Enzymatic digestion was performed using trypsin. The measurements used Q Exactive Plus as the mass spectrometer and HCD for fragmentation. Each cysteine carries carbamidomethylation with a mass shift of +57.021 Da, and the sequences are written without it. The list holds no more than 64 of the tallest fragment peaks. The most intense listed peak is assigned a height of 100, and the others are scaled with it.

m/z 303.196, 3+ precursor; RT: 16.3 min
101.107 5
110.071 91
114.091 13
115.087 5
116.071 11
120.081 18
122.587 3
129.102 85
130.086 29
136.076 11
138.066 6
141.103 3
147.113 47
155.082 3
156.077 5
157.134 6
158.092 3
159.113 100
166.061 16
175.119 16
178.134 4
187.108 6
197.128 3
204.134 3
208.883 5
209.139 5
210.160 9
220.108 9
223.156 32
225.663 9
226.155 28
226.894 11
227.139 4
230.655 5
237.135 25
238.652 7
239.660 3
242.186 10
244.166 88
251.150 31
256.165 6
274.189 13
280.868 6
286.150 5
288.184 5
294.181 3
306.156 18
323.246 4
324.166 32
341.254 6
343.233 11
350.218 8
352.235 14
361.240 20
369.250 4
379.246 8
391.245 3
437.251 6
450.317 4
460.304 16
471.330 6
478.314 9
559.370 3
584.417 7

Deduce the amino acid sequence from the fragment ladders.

At charge 3+, a precursor m/z of 303.196 gives a neutral mass of 906.566 Da.

The y ions, taken from the C-terminus, build up from water plus a proton (19.018):
y1 147.113: +128.095 = K
y2 244.166: +97.053 = P
y3 343.233: +99.067 = V
y4 471.330: +128.097 = K
y5 584.417: +113.087 = L/I
Delta (MH+ - last y): 323.16 = maybe H + W; order not shown

b series, N-terminal end first, starting from the mass of a proton (1.007):
b2 187.108: +186.101 = maybe S + V; order not shown
b3 324.166: +137.058 = H
b4 437.251: +113.085 = L/I

Sequence with mass gaps: <186.101>HLKVPK. Read L as L or I.

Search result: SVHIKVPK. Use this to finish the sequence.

The gap of 186.101 is SV, calculated 186.100.
Whole peptide: calculated 906.565 Da, measured 906.566.

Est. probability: 0.99
Fragment assignments: 159.113 [a2], 110.071 [imm H], 244.166 [y2], 129.102 [y1-H2O], 147.113 [y1], 324.166 [b3], 223.156 [int HI-CO], 251.150 [int HI], 130.086 [y1-NH3], 226.155 [y2-H2O], 237.135 [int VH], 361.240 [y6²⁺], 306.156 [b3-H2O], 343.233 [y3], 242.186 [int IK], 478.314 [int VHIK], 379.246 [int HIK], 350.218 [int VHI], 584.417 [y5], 471.330 [y4], 187.108 [b2], 437.251 [b4], 341.254 [int IKV], 101.107 [imm K], 209.139 [int VH-CO], 227.139 [y2-NH3], 197.128 [int VP], 122.587 [y2²⁺]